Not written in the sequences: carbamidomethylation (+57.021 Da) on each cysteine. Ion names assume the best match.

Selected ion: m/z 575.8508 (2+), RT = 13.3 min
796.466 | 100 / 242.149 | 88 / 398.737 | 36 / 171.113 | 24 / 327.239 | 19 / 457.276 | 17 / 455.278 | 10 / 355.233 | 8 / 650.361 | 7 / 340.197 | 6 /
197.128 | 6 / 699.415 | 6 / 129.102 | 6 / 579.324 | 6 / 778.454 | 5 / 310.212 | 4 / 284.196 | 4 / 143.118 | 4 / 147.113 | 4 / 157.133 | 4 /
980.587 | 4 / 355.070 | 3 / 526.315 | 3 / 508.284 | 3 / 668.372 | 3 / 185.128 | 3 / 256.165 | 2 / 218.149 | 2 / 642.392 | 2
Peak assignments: 129.102 (y1-H2O), 143.118 (a2), 147.113 (y1), 157.133 (internal-AL-CO), 171.113 (b2), 185.128 (internal-AL), 218.149 (y2), 242.149 (b3), 256.165 (internal-AAL), 327.239 (a4), 340.197 (internal-PGGK), 355.233 (b4), 398.737 (y9^2+), 455.278 (y10^2+), 457.276 (y5), 508.284 (internal-PGGKPA), 526.315 (y12^2+), 642.392 (y7), 699.415 (y8), 796.466 (y9), 980.587 (y11)
Leading candidate: VAALPGGKPAAAK
ID confidence: confident
Modified residues: none; Molecular formula: C52H91N15O14; Calculated mass: 1149.6870 Da; Backbone bonds with an ion: 9 of 12; Residues the ladder does not order: G7-K8, P9-A11

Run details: Sample conditions: material: biological traces on historical clothing; extract: SDS-PAGE single band, trypsin digest. The peptides come from proteins digested with trypsin. Note that the instrument was Orbitrap Astral.